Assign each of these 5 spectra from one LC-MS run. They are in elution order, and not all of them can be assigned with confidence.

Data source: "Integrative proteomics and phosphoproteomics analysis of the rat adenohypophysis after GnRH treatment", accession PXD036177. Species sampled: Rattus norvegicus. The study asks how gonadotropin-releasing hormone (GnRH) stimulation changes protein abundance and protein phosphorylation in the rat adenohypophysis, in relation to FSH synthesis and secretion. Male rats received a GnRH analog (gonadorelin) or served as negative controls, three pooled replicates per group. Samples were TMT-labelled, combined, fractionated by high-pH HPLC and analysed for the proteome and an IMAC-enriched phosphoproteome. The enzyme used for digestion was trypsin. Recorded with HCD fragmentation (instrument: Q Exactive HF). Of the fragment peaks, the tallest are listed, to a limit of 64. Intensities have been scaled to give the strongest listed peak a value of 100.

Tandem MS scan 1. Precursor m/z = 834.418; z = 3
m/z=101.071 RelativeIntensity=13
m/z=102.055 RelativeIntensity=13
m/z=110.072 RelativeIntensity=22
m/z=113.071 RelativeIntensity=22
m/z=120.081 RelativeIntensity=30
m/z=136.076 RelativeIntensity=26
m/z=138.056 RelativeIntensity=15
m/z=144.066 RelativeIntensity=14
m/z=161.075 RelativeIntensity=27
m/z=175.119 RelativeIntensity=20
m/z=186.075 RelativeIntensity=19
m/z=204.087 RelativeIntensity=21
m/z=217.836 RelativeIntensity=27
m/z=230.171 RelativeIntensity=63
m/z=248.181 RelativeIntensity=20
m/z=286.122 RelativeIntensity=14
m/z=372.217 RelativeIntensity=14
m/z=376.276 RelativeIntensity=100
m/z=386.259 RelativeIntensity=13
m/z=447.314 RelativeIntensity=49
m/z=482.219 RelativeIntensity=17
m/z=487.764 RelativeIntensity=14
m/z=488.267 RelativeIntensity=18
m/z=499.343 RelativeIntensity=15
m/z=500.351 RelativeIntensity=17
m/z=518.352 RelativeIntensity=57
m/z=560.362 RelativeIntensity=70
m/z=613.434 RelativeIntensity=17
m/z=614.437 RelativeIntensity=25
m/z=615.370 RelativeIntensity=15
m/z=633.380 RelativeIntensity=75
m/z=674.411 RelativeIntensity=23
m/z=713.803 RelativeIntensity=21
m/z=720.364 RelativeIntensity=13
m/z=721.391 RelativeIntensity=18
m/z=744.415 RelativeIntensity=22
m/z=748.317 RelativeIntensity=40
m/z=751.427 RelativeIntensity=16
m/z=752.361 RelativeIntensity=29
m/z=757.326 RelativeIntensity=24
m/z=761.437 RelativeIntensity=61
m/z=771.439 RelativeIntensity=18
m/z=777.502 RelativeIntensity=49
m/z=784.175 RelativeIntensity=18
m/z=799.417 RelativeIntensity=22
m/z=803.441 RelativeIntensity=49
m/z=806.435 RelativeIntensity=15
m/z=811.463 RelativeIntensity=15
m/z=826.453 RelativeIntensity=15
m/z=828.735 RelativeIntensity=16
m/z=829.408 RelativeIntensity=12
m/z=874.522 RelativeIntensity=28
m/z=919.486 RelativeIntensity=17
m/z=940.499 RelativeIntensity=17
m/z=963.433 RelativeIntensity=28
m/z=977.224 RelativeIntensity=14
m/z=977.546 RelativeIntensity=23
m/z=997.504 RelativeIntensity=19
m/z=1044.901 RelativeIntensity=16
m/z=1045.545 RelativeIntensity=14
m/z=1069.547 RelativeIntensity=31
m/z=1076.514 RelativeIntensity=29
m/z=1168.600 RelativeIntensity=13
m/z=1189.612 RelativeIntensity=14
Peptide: (+229.16)-DLDNM(+15.99)ELIENAYC(+57.02)NPSK(+229.16) via the M+1 peak - 0.60
Assigned peaks:
m/z=101.071 RelativeIntensity=13 label=n/a
m/z=102.055 RelativeIntensity=13 label=E immonium
m/z=110.072 RelativeIntensity=22 label=n/a
m/z=113.071 RelativeIntensity=22 label=n/a
m/z=120.081 RelativeIntensity=30 label=n/a
m/z=136.076 RelativeIntensity=26 label=Y immonium
m/z=138.056 RelativeIntensity=15 label=n/a
m/z=144.066 RelativeIntensity=14 label=n/a
m/z=161.075 RelativeIntensity=27 label=n/a
m/z=175.119 RelativeIntensity=20 label=n/a
m/z=186.075 RelativeIntensity=19 label=n/a
m/z=204.087 RelativeIntensity=21 label=n/a
m/z=217.836 RelativeIntensity=27 label=n/a
m/z=230.171 RelativeIntensity=63 label=intact tag
m/z=248.181 RelativeIntensity=20 label=n/a
m/z=286.122 RelativeIntensity=14 label=n/a
m/z=372.217 RelativeIntensity=14 label=n/a
m/z=376.276 RelativeIntensity=100 label=y1
m/z=386.259 RelativeIntensity=13 label=n/a
m/z=447.314 RelativeIntensity=49 label=n/a
m/z=482.219 RelativeIntensity=17 label=n/a
m/z=487.764 RelativeIntensity=14 label=n/a
m/z=488.267 RelativeIntensity=18 label=n/a
m/z=499.343 RelativeIntensity=15 label=n/a
m/z=500.351 RelativeIntensity=17 label=n/a
m/z=518.352 RelativeIntensity=57 label=n/a
m/z=560.362 RelativeIntensity=70 label=y3
m/z=613.434 RelativeIntensity=17 label=n/a
m/z=614.437 RelativeIntensity=25 label=n/a
m/z=615.370 RelativeIntensity=15 label=n/a
m/z=633.380 RelativeIntensity=75 label=n/a
m/z=674.411 RelativeIntensity=23 label=y4
m/z=713.803 RelativeIntensity=21 label=n/a
m/z=720.364 RelativeIntensity=13 label=n/a
m/z=721.391 RelativeIntensity=18 label=n/a
m/z=744.415 RelativeIntensity=22 label=n/a
m/z=748.317 RelativeIntensity=40 label=n/a
m/z=751.427 RelativeIntensity=16 label=n/a
m/z=752.361 RelativeIntensity=29 label=n/a
m/z=757.326 RelativeIntensity=24 label=n/a
m/z=761.437 RelativeIntensity=61 label=n/a
m/z=771.439 RelativeIntensity=18 label=n/a
m/z=777.502 RelativeIntensity=49 label=n/a
m/z=784.175 RelativeIntensity=18 label=n/a
m/z=799.417 RelativeIntensity=22 label=n/a
m/z=803.441 RelativeIntensity=49 label=n/a
m/z=806.435 RelativeIntensity=15 label=n/a
m/z=811.463 RelativeIntensity=15 label=n/a
m/z=826.453 RelativeIntensity=15 label=n/a
m/z=828.735 RelativeIntensity=16 label=n/a
m/z=829.408 RelativeIntensity=12 label=n/a
m/z=874.522 RelativeIntensity=28 label=n/a
m/z=919.486 RelativeIntensity=17 label=n/a
m/z=940.499 RelativeIntensity=17 label=n/a
m/z=963.433 RelativeIntensity=28 label=b6
m/z=977.224 RelativeIntensity=14 label=n/a
m/z=977.546 RelativeIntensity=23 label=n/a
m/z=997.504 RelativeIntensity=19 label=y6
m/z=1044.901 RelativeIntensity=16 label=n/a
m/z=1045.545 RelativeIntensity=14 label=n/a
m/z=1069.547 RelativeIntensity=31 label=n/a
m/z=1076.514 RelativeIntensity=29 label=b7
m/z=1168.600 RelativeIntensity=13 label=n/a
m/z=1189.612 RelativeIntensity=14 label=b8

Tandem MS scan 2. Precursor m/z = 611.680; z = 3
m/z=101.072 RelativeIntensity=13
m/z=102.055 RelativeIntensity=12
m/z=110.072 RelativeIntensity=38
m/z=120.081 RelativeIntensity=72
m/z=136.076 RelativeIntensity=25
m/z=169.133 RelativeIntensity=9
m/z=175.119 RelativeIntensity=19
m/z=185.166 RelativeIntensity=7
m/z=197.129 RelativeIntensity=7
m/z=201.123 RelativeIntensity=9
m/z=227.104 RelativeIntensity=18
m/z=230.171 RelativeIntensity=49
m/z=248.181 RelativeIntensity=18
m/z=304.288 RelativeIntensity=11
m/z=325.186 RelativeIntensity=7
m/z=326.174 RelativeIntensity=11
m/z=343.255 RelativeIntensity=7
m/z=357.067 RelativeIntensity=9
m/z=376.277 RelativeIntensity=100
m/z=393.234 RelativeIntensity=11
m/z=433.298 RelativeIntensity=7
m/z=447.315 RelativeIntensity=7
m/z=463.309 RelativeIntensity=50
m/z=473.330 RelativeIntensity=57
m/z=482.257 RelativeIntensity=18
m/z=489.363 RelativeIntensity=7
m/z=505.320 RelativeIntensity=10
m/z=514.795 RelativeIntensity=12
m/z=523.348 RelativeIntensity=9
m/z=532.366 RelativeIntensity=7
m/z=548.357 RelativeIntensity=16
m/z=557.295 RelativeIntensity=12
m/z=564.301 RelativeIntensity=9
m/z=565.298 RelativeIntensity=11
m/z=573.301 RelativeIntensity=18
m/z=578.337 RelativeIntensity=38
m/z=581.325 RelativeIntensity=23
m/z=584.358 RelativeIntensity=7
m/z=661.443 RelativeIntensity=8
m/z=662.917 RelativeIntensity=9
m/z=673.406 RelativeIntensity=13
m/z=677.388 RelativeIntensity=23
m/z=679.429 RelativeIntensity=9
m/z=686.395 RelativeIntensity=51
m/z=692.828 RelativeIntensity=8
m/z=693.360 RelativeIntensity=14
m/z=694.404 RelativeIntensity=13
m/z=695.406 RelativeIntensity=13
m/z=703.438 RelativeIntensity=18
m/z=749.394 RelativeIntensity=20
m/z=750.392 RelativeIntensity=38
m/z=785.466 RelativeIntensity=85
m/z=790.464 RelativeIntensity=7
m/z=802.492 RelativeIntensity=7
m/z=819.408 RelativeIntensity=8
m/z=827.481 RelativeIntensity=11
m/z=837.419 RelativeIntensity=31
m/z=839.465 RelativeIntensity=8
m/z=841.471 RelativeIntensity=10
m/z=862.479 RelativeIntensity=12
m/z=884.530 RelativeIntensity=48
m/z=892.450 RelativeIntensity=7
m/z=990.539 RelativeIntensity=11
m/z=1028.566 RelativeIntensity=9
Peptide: (+229.16)-HDVLFQITQFPTR via the M+2 peak - 0.70; (+229.16)-VDEIVVLSGDNSK(+229.16) - 0.15
Assigned peaks (best match):
m/z=101.072 RelativeIntensity=13 label=Q immonium
m/z=102.055 RelativeIntensity=12 label=n/a
m/z=110.072 RelativeIntensity=38 label=H immonium
m/z=120.081 RelativeIntensity=72 label=F immonium
m/z=136.076 RelativeIntensity=25 label=n/a
m/z=169.133 RelativeIntensity=9 label=n/a
m/z=175.119 RelativeIntensity=19 label=y1
m/z=185.166 RelativeIntensity=7 label=n/a
m/z=197.129 RelativeIntensity=7 label=n/a
m/z=201.123 RelativeIntensity=9 label=n/a
m/z=227.104 RelativeIntensity=18 label=n/a
m/z=230.171 RelativeIntensity=49 label=intact tag
m/z=248.181 RelativeIntensity=18 label=n/a
m/z=304.288 RelativeIntensity=11 label=n/a
m/z=325.186 RelativeIntensity=7 label=n/a
m/z=326.174 RelativeIntensity=11 label=n/a
m/z=343.255 RelativeIntensity=7 label=n/a
m/z=357.067 RelativeIntensity=9 label=n/a
m/z=376.277 RelativeIntensity=100 label=n/a
m/z=393.234 RelativeIntensity=11 label=n/a
m/z=433.298 RelativeIntensity=7 label=n/a
m/z=447.315 RelativeIntensity=7 label=n/a
m/z=463.309 RelativeIntensity=50 label=n/a
m/z=473.330 RelativeIntensity=57 label=n/a
m/z=482.257 RelativeIntensity=18 label=b2
m/z=489.363 RelativeIntensity=7 label=n/a
m/z=505.320 RelativeIntensity=10 label=n/a
m/z=514.795 RelativeIntensity=12 label=n/a
m/z=523.348 RelativeIntensity=9 label=n/a
m/z=532.366 RelativeIntensity=7 label=n/a
m/z=548.357 RelativeIntensity=16 label=n/a
m/z=557.295 RelativeIntensity=12 label=n/a
m/z=564.301 RelativeIntensity=9 label=n/a
m/z=565.298 RelativeIntensity=11 label=n/a
m/z=573.301 RelativeIntensity=18 label=n/a
m/z=578.337 RelativeIntensity=38 label=n/a
m/z=581.325 RelativeIntensity=23 label=b3
m/z=584.358 RelativeIntensity=7 label=n/a
m/z=661.443 RelativeIntensity=8 label=n/a
m/z=662.917 RelativeIntensity=9 label=n/a
m/z=673.406 RelativeIntensity=13 label=n/a
m/z=677.388 RelativeIntensity=23 label=n/a
m/z=679.429 RelativeIntensity=9 label=n/a
m/z=686.395 RelativeIntensity=51 label=n/a
m/z=692.828 RelativeIntensity=8 label=n/a
m/z=693.360 RelativeIntensity=14 label=n/a
m/z=694.404 RelativeIntensity=13 label=b4
m/z=695.406 RelativeIntensity=13 label=b4 iso1
m/z=703.438 RelativeIntensity=18 label=n/a
m/z=749.394 RelativeIntensity=20 label=y6
m/z=750.392 RelativeIntensity=38 label=y6 iso1
m/z=785.466 RelativeIntensity=85 label=n/a
m/z=790.464 RelativeIntensity=7 label=n/a
m/z=802.492 RelativeIntensity=7 label=n/a
m/z=819.408 RelativeIntensity=8 label=n/a
m/z=827.481 RelativeIntensity=11 label=n/a
m/z=837.419 RelativeIntensity=31 label=n/a
m/z=839.465 RelativeIntensity=8 label=n/a
m/z=841.471 RelativeIntensity=10 label=b5
m/z=862.479 RelativeIntensity=12 label=y7
m/z=884.530 RelativeIntensity=48 label=n/a
m/z=892.450 RelativeIntensity=7 label=n/a
m/z=990.539 RelativeIntensity=11 label=y8
m/z=1028.566 RelativeIntensity=9 label=n/a

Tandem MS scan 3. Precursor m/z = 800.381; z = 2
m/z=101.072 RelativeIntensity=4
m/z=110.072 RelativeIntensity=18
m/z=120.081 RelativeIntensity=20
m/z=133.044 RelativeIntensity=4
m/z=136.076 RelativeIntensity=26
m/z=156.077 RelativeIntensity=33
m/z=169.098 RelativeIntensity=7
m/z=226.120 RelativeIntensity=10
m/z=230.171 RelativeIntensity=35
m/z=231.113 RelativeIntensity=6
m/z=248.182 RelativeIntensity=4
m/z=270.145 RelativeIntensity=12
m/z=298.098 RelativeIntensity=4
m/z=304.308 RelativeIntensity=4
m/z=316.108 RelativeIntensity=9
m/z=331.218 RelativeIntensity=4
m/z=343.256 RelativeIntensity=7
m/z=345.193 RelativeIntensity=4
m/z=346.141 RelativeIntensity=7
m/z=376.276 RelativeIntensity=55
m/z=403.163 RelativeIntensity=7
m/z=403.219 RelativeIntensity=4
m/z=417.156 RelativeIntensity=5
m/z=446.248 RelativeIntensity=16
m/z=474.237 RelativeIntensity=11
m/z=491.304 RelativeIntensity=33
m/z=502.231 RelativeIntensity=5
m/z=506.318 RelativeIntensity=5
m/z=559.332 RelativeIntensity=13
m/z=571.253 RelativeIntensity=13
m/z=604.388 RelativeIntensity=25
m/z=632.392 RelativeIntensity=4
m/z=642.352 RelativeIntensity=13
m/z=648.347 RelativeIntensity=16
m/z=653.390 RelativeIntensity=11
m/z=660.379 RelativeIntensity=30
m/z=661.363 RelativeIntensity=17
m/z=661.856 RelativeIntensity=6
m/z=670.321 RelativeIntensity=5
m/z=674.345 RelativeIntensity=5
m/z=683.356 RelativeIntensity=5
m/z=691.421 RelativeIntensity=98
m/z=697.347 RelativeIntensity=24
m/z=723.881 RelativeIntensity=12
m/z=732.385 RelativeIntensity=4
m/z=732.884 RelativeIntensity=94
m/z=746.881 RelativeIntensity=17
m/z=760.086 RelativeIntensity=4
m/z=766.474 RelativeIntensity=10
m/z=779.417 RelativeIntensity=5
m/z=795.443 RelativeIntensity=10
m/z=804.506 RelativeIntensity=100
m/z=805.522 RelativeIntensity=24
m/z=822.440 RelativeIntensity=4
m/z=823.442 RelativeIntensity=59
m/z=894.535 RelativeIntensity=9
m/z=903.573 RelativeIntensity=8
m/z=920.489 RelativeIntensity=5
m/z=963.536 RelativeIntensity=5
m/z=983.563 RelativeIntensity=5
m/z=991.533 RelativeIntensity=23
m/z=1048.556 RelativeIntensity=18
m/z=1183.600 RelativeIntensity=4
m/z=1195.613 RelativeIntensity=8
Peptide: (+229.16)-LYFLQC(+57.02)ETC(+57.02)H - 0.90
Assigned peaks:
m/z=101.072 RelativeIntensity=4 label=Q immonium
m/z=110.072 RelativeIntensity=18 label=H immonium
m/z=120.081 RelativeIntensity=20 label=F immonium
m/z=133.044 RelativeIntensity=4 label=C(cam) immonium
m/z=136.076 RelativeIntensity=26 label=Y immonium
m/z=156.077 RelativeIntensity=33 label=y1
m/z=169.098 RelativeIntensity=7 label=n/a
m/z=226.120 RelativeIntensity=10 label=n/a
m/z=230.171 RelativeIntensity=35 label=intact tag
m/z=231.113 RelativeIntensity=6 label=n/a
m/z=248.182 RelativeIntensity=4 label=n/a
m/z=270.145 RelativeIntensity=12 label=n/a
m/z=298.098 RelativeIntensity=4 label=y2-H2O
m/z=304.308 RelativeIntensity=4 label=n/a
m/z=316.108 RelativeIntensity=9 label=y2
m/z=331.218 RelativeIntensity=4 label=n/a
m/z=343.256 RelativeIntensity=7 label=b1
m/z=345.193 RelativeIntensity=4 label=n/a
m/z=346.141 RelativeIntensity=7 label=n/a
m/z=376.276 RelativeIntensity=55 label=n/a
m/z=403.163 RelativeIntensity=7 label=n/a
m/z=403.219 RelativeIntensity=4 label=n/a
m/z=417.156 RelativeIntensity=5 label=y3
m/z=446.248 RelativeIntensity=16 label=n/a
m/z=474.237 RelativeIntensity=11 label=n/a
m/z=491.304 RelativeIntensity=33 label=n/a
m/z=502.231 RelativeIntensity=5 label=n/a
m/z=506.318 RelativeIntensity=5 label=b2
m/z=559.332 RelativeIntensity=13 label=n/a
m/z=571.253 RelativeIntensity=13 label=n/a
m/z=604.388 RelativeIntensity=25 label=n/a
m/z=632.392 RelativeIntensity=4 label=n/a
m/z=642.352 RelativeIntensity=13 label=n/a
m/z=648.347 RelativeIntensity=16 label=n/a
m/z=653.390 RelativeIntensity=11 label=b3
m/z=660.379 RelativeIntensity=30 label=n/a
m/z=661.363 RelativeIntensity=17 label=n/a
m/z=661.856 RelativeIntensity=6 label=n/a
m/z=670.321 RelativeIntensity=5 label=n/a
m/z=674.345 RelativeIntensity=5 label=n/a
m/z=683.356 RelativeIntensity=5 label=n/a
m/z=691.421 RelativeIntensity=98 label=n/a
m/z=697.347 RelativeIntensity=24 label=n/a
m/z=723.881 RelativeIntensity=12 label=n/a
m/z=732.385 RelativeIntensity=4 label=n/a
m/z=732.884 RelativeIntensity=94 label=n/a
m/z=746.881 RelativeIntensity=17 label=n/a
m/z=760.086 RelativeIntensity=4 label=n/a
m/z=766.474 RelativeIntensity=10 label=b4
m/z=779.417 RelativeIntensity=5 label=n/a
m/z=795.443 RelativeIntensity=10 label=n/a
m/z=804.506 RelativeIntensity=100 label=n/a
m/z=805.522 RelativeIntensity=24 label=n/a
m/z=822.440 RelativeIntensity=4 label=n/a
m/z=823.442 RelativeIntensity=59 label=n/a
m/z=894.535 RelativeIntensity=9 label=b5
m/z=903.573 RelativeIntensity=8 label=n/a
m/z=920.489 RelativeIntensity=5 label=n/a
m/z=963.536 RelativeIntensity=5 label=n/a
m/z=983.563 RelativeIntensity=5 label=n/a
m/z=991.533 RelativeIntensity=23 label=n/a
m/z=1048.556 RelativeIntensity=18 label=n/a
m/z=1183.600 RelativeIntensity=4 label=b7
m/z=1195.613 RelativeIntensity=8 label=n/a

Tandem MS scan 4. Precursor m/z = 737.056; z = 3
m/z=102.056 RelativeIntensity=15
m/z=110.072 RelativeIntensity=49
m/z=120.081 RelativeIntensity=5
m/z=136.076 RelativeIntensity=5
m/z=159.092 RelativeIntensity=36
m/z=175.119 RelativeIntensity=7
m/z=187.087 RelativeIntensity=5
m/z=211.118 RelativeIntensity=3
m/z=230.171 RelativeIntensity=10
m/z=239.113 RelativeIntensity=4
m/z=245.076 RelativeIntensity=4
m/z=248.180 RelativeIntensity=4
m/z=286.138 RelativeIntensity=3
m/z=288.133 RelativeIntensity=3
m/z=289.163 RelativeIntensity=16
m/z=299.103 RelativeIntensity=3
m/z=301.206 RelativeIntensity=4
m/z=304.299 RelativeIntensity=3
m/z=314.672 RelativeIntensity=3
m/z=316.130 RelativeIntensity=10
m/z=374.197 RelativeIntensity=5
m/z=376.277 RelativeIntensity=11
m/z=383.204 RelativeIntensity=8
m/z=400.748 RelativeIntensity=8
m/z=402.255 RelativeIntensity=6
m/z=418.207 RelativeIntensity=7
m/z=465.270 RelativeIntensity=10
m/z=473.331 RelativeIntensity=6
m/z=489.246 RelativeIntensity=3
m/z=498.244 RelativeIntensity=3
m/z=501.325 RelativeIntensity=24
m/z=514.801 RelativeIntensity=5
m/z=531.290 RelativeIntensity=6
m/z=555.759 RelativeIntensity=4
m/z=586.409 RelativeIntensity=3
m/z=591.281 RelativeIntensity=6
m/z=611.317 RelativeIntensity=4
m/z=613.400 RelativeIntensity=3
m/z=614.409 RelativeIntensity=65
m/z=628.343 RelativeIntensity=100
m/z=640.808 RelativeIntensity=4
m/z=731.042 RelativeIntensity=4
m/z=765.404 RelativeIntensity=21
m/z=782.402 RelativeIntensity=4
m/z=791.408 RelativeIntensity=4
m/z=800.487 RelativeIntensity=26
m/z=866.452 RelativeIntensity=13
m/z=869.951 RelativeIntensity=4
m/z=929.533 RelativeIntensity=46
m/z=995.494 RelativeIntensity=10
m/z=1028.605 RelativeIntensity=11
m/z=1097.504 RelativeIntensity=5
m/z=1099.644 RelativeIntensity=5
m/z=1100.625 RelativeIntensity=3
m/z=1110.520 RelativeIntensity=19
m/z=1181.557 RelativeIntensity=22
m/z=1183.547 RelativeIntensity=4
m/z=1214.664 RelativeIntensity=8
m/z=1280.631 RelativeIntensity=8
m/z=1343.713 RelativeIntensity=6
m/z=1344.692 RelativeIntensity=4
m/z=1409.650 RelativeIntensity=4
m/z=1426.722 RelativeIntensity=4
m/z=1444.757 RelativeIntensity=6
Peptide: no peptide assigned

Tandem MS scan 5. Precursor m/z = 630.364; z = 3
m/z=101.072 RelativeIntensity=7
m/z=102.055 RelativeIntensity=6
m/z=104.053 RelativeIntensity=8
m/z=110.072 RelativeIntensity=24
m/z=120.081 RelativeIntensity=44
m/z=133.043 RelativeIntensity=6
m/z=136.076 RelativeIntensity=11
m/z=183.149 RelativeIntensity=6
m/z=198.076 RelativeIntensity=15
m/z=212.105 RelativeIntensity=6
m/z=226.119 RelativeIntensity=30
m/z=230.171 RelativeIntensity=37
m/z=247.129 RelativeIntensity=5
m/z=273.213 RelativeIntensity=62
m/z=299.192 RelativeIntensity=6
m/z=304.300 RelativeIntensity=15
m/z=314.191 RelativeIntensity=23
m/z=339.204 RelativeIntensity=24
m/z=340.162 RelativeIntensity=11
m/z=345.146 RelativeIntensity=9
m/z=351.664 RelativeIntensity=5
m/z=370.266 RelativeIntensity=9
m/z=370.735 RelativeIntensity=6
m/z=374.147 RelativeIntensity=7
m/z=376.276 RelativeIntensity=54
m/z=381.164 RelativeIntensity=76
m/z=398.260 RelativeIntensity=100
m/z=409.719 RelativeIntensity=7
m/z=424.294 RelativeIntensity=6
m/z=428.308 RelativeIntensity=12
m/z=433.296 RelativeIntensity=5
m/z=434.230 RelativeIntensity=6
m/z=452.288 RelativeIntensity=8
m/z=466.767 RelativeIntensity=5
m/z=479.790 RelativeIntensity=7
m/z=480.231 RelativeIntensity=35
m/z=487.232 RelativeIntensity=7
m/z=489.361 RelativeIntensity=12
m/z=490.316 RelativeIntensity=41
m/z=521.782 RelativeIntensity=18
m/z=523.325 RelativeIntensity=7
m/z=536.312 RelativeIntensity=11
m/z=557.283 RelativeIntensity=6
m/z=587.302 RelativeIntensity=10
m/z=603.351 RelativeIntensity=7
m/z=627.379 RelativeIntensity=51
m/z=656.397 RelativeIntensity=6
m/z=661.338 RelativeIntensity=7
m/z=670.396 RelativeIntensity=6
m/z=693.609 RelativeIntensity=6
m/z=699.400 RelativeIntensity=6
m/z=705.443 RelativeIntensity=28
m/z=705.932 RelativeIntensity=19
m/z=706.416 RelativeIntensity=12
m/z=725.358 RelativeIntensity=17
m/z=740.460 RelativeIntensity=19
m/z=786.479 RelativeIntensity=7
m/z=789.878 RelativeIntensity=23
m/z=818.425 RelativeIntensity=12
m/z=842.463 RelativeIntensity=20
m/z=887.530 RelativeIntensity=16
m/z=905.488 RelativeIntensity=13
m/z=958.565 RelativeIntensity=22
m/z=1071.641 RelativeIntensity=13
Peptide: (+229.16)-C(+47.98)VPQIIAFLHNK(+229.16) - 0.90
Assigned peaks:
m/z=101.072 RelativeIntensity=7 label=Q immonium
m/z=102.055 RelativeIntensity=6 label=n/a
m/z=104.053 RelativeIntensity=8 label=n/a
m/z=110.072 RelativeIntensity=24 label=H immonium
m/z=120.081 RelativeIntensity=44 label=F immonium
m/z=133.043 RelativeIntensity=6 label=n/a
m/z=136.076 RelativeIntensity=11 label=n/a
m/z=183.149 RelativeIntensity=6 label=n/a
m/z=198.076 RelativeIntensity=15 label=n/a
m/z=212.105 RelativeIntensity=6 label=n/a
m/z=226.119 RelativeIntensity=30 label=n/a
m/z=230.171 RelativeIntensity=37 label=intact tag
m/z=247.129 RelativeIntensity=5 label=n/a
m/z=273.213 RelativeIntensity=62 label=n/a
m/z=299.192 RelativeIntensity=6 label=n/a
m/z=304.300 RelativeIntensity=15 label=n/a
m/z=314.191 RelativeIntensity=23 label=y3++
m/z=339.204 RelativeIntensity=24 label=int PQI
m/z=340.162 RelativeIntensity=11 label=n/a
m/z=345.146 RelativeIntensity=9 label=n/a
m/z=351.664 RelativeIntensity=5 label=n/a
m/z=370.266 RelativeIntensity=9 label=n/a
m/z=370.735 RelativeIntensity=6 label=y4++
m/z=374.147 RelativeIntensity=7 label=n/a
m/z=376.276 RelativeIntensity=54 label=y1
m/z=381.164 RelativeIntensity=76 label=b1
m/z=398.260 RelativeIntensity=100 label=n/a
m/z=409.719 RelativeIntensity=7 label=n/a
m/z=424.294 RelativeIntensity=6 label=n/a
m/z=428.308 RelativeIntensity=12 label=n/a
m/z=433.296 RelativeIntensity=5 label=n/a
m/z=434.230 RelativeIntensity=6 label=n/a
m/z=452.288 RelativeIntensity=8 label=int PQII
m/z=466.767 RelativeIntensity=5 label=n/a
m/z=479.790 RelativeIntensity=7 label=y6++
m/z=480.231 RelativeIntensity=35 label=b2
m/z=487.232 RelativeIntensity=7 label=n/a
m/z=489.361 RelativeIntensity=12 label=n/a
m/z=490.316 RelativeIntensity=41 label=y2
m/z=521.782 RelativeIntensity=18 label=n/a
m/z=523.325 RelativeIntensity=7 label=int PQIIA
m/z=536.312 RelativeIntensity=11 label=n/a
m/z=557.283 RelativeIntensity=6 label=n/a
m/z=587.302 RelativeIntensity=10 label=n/a
m/z=603.351 RelativeIntensity=7 label=n/a
m/z=627.379 RelativeIntensity=51 label=y3
m/z=656.397 RelativeIntensity=6 label=n/a
m/z=661.338 RelativeIntensity=7 label=n/a
m/z=670.396 RelativeIntensity=6 label=int PQIIAF
m/z=693.609 RelativeIntensity=6 label=n/a
m/z=699.400 RelativeIntensity=6 label=n/a
m/z=705.443 RelativeIntensity=28 label=n/a
m/z=705.932 RelativeIntensity=19 label=n/a
m/z=706.416 RelativeIntensity=12 label=n/a
m/z=725.358 RelativeIntensity=17 label=n/a
m/z=740.460 RelativeIntensity=19 label=y4
m/z=786.479 RelativeIntensity=7 label=n/a
m/z=789.878 RelativeIntensity=23 label=n/a
m/z=818.425 RelativeIntensity=12 label=b5
m/z=842.463 RelativeIntensity=20 label=n/a
m/z=887.530 RelativeIntensity=16 label=y5
m/z=905.488 RelativeIntensity=13 label=n/a
m/z=958.565 RelativeIntensity=22 label=y6
m/z=1071.641 RelativeIntensity=13 label=y7